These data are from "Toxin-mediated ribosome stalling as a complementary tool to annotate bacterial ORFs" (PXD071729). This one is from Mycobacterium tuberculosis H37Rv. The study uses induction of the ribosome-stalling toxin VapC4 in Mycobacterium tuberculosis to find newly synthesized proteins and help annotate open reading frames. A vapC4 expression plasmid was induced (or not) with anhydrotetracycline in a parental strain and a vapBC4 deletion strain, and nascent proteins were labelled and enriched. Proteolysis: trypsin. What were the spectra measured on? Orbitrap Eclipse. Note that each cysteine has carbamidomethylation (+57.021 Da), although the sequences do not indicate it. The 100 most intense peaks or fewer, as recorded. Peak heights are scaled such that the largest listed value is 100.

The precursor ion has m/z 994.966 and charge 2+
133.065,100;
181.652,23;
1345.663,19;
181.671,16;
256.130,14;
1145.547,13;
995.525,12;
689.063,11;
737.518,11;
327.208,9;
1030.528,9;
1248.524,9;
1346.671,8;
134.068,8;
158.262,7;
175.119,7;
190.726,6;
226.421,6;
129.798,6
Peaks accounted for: 175.119 y1 +R; 1030.528 y10; 1145.547 y11 +D; 1345.663 y13 +SI; 256.130 b3 +GPT; 1346.671 y13 M+1
Suggested sequence: GPTVCESIDDGEVADVVAR
Probability correct: 90%
Molecular formula: C81H133N23O33S
Theoretical neutral mass: 1987.9157 Da
Intensity explained: 24%
Cleavages seen: 5 of 18
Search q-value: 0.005
Measured neutral mass: 1987.917 Da
Residues whose order the peaks leave open: G1-T3, V4-E6, S7-I8, D10-A18